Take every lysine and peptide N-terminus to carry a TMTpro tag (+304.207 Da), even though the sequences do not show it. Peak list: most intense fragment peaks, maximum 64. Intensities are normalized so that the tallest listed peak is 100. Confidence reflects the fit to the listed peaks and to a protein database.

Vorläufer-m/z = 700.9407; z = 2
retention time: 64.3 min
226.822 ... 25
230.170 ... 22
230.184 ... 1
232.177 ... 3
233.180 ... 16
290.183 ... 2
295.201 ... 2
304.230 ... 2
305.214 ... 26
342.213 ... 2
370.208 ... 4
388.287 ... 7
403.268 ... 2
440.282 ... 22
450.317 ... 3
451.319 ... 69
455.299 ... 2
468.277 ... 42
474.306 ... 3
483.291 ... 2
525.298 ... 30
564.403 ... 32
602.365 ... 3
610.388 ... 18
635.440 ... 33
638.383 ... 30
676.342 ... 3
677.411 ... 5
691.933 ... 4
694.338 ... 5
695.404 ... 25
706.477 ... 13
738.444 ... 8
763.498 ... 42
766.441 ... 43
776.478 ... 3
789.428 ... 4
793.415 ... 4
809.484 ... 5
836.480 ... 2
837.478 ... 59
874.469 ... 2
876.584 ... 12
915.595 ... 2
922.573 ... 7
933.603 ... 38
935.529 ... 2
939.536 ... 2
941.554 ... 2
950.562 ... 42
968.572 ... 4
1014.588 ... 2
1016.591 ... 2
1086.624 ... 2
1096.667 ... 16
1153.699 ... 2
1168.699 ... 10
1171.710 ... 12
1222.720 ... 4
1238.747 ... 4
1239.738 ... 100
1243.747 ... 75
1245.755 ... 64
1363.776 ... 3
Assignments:
ion	m/z
tag ion	305.21
a1	440.28
y1	451.32
b1	468.28
b2	525.30
y2	564.40
a3	610.39
y3	635.44
b3	638.38
precursor-18^2	691.93
b4	695.40
y4	706.48
a5	738.44
y5	763.50
b5	766.44
a6	809.48
b6	837.48
y6	876.58
a7	922.57
y7	933.60
b7	950.56
What it could be: {"YGLGAAIK": "99%"}
Mods: only the fixed ones; Explained intensity: 58%; Cleavages seen: 7 of 7; Protein's organism: Bdellovibrio bacteriovorus; Observed mass: 1399.867 Da; Order not fixed by the main ion series: none

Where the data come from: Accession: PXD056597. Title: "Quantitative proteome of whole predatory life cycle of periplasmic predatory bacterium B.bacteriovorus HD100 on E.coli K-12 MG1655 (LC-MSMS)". Species sampled: Bdellovibrio bacteriovorus HD100. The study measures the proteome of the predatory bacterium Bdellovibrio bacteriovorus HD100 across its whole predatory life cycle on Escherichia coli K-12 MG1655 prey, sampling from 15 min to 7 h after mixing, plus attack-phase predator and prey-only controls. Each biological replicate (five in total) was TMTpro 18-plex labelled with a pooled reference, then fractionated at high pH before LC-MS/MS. Sample details: strain: HD100 and K-12 MG1655; material: cell pellet; genotype: wild type; medium: Ca/HEPES buffer. The peptides come from proteins digested with trypsin. Run on Orbitrap Fusion Lumos.